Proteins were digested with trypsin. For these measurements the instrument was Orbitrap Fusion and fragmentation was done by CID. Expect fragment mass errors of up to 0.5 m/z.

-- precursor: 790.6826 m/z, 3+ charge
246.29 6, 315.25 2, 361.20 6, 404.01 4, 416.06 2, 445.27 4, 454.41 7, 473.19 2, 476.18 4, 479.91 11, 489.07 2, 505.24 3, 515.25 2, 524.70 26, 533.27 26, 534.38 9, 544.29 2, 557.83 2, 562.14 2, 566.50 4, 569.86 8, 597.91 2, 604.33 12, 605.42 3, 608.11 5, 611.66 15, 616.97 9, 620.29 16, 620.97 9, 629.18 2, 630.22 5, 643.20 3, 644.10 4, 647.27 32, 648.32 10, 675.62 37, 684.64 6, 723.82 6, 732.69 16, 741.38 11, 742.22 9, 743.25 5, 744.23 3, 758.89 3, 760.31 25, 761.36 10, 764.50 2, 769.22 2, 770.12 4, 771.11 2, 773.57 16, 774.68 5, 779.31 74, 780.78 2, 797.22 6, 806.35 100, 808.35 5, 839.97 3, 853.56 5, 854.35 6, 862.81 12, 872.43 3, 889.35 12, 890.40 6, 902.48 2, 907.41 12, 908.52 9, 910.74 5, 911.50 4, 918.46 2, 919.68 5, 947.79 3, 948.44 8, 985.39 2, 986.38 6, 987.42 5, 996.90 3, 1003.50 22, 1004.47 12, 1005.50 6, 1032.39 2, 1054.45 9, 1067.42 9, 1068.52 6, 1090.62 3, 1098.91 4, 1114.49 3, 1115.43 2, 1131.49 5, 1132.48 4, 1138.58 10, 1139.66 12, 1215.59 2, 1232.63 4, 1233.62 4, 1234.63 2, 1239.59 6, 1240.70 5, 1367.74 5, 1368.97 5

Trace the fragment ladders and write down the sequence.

The neutral mass is 2369.026 Da for the 3+ precursor at m/z 790.6826.

y series from the C-terminal end, starting value H2O + H+ (19.018):
y2 246.29: +227.27 = a gap consistent with A + R, or L/I + N, or Q + V
y3 361.20: +114.91 = D
y4 476.18: +114.98 = D
y5 533.27: +57.09 = G
y6 647.27: +114.00 = N
y7 760.31: +113.04 = L/I
y8 889.35: +129.04 = E
y9 1003.50: +114.15 = N
y10 1131.49: +127.99 = Q
y11 1232.63: +101.14 = T
Step from the last y ion to MH+: 1137.40 = residues left unassigned

Reading the b ions from the N-terminus, with a proton (1.007) as the start:
b2 505.24: +504.23 = a gap consistent with C(+57.02) + D, or F + Q, or M(+15.99) + Q, after taking off the terminal +229.16
b3 604.33: +99.09 = V
b5 806.35: +202.02 = a gap consistent with A + M, or D + S, or T + T
b6 907.41: +101.06 = T
b7 1067.42: +160.01 = C(+57.02)
b8 1138.58: +71.16 = A
b9 1239.59: +101.01 = T
b10 1367.74: +128.15 = Q

Reading, N- to C-terminus: [504.23]V[202.02]TC[+57.0215]ATQNELNGDD[227.27] (unresolved stretches are given as masses). Each L may be isoleucine.

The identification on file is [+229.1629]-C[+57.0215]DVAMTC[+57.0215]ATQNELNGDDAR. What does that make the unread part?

504.23 = [+229.1629]-C[+57.0215]D (calculated 504.221)
202.02 = AM (calculated 202.078)
227.27 = AR (calculated 227.138)
Calculated mass 2369.025 Da; observed 2369.026 Da.

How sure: 0.99
Annotated peaks:
246.29,y2
361.20,y3
476.18,y4
505.24,b2
515.25,y5-18
533.27,y5
534.38,y5 13C
604.33,b3
605.42,b3 13C
616.97,y11^2
620.29,b9^2
630.22,y6-17
647.27,y6
648.32,y6 13C
675.62,b10-18^2
741.38,b11^2
760.31,y7
761.36,y7 13C
806.35,b5
862.81,b13^2
872.43,y8-17
889.35,y8
890.40,y8 13C
907.41,b6
1003.50,y9
1004.47,y9 13C
1067.42,b7
1068.52,b7 13C
1131.49,y10
1132.48,y10 13C
1138.58,b8
1232.63,y11
1233.62,y11 13C
1239.59,b9
1240.70,b9 13C
1367.74,b10